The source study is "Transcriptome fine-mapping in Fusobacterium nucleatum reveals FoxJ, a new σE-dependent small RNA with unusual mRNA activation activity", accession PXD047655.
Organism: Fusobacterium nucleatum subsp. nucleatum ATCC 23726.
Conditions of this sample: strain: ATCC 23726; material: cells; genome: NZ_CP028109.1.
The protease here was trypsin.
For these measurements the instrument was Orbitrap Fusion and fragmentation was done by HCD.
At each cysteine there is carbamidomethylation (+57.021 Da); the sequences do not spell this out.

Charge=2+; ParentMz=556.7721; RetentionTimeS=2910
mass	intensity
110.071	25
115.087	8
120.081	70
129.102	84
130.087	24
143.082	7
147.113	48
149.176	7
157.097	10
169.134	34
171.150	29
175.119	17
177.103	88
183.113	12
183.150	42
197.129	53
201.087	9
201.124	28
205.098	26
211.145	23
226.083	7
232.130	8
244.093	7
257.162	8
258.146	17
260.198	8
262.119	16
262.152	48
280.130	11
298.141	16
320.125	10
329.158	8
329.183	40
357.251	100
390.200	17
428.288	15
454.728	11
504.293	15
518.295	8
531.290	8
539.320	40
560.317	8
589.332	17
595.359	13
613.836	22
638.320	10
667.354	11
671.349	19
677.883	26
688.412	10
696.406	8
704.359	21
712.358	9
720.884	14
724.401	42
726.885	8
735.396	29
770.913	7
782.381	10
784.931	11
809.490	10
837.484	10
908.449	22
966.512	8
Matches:
1) GFGFDAKNEK [very strong]
Mods: none
Matched intensity: 34%
Bond coverage: 7 of 9
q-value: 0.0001
Protein match: Chaperonin GroEL (groEL, Q8R5X7)
Residues: 472-481
Taxon: Fusobacterium nucleatum
Measured neutral mass: 1111.530 Da
Fragment assignments:
m/z 177.103: a2
m/z 129.102: y1-H2O
m/z 120.081: imm F
m/z 147.113: y1
m/z 205.098: b2
m/z 130.087: y1-NH3
m/z 908.449: y8
m/z 704.359: y6
m/z 258.146: y2-H2O
m/z 390.200: y3
m/z 589.332: y5
m/z 262.119: b3
m/z 454.728: y8^2+
m/z 320.125: int GFD
m/z 518.295: y4